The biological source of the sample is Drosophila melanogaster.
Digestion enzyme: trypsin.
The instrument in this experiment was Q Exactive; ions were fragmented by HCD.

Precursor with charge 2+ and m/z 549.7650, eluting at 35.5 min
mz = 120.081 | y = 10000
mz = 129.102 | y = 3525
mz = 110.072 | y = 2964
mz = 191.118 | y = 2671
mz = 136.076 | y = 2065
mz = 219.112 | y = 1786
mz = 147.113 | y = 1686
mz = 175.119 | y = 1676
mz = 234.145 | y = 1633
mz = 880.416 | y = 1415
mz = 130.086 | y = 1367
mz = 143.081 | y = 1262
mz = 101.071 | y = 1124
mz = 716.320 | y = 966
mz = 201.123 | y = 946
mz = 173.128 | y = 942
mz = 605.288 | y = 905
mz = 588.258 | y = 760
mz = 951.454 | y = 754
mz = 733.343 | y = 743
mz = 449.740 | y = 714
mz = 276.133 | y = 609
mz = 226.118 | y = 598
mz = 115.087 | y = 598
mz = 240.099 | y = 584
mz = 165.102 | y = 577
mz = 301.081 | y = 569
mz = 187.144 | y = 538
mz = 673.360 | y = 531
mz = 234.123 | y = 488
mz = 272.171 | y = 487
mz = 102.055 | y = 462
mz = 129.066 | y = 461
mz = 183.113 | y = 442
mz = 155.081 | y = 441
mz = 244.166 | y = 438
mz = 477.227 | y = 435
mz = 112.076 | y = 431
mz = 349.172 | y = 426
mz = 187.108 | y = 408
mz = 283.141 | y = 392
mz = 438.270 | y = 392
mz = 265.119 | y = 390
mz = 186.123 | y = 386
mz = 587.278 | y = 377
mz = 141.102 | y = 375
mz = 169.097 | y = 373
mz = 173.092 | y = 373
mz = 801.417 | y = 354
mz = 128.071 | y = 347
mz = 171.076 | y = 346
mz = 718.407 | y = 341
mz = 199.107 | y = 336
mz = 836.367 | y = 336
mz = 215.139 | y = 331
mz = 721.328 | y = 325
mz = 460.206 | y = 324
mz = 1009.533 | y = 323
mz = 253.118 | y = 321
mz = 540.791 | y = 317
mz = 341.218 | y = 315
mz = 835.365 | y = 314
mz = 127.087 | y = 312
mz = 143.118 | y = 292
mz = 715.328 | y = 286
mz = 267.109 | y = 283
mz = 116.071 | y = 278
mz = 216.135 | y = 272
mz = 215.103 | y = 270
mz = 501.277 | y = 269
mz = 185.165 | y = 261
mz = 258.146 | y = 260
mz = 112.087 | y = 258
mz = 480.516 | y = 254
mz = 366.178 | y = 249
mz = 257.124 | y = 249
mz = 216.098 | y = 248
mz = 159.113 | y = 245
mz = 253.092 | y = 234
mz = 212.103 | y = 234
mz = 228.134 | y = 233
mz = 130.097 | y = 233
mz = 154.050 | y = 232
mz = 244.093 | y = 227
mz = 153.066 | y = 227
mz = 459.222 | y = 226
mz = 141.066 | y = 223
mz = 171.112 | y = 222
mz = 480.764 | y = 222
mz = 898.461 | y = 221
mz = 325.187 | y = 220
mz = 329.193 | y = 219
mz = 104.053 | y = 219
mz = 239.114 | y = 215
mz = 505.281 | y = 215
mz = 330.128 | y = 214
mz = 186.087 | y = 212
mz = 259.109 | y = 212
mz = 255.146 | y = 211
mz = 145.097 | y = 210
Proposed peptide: FAFQQQDSK - confident
PTMs: none | Elemental formula: C49H71N13O16 | Calculated monoisotopic mass: 1097.5142 Da | Precursor mass error: +1.2 ppm | Explained intensity: 51% | Cleavages seen: 8 of 8
Matched peaks:
| m/z | ion |
|---|---|
| 147.113 | y1+ |
| 234.145 | y2+ |
| 349.172 | y3+ |
| 477.227 | y4+ |
| 239.114 | y4++ |
| 605.288 | y5+ |
| 733.343 | y6+ |
| 880.416 | y7+ |
| 951.454 | y8+ |
| 219.112 | b2+ |
| 366.178 | b3+ |
| 129.102 | y1-H2O+ |
| 130.086 | y1-NH3+ |
| 216.135 | y2-H2O+ |
| 459.222 | y4-H2O+ |
| 460.206 | y4-NH3+ |
| 587.278 | y5-H2O+ |
| 588.258 | y5-NH3+ |
| 715.328 | y6-H2O+ |
| 716.320 | y6-NH3+ |
| 191.118 | a2+ |
| 216.098 | internal QD-CO |
| 244.093 | internal QD |
| 257.124 | internal QQ |
| 276.133 | internal FQ |
| 101.071 | imm Q |
| 120.081 | imm F |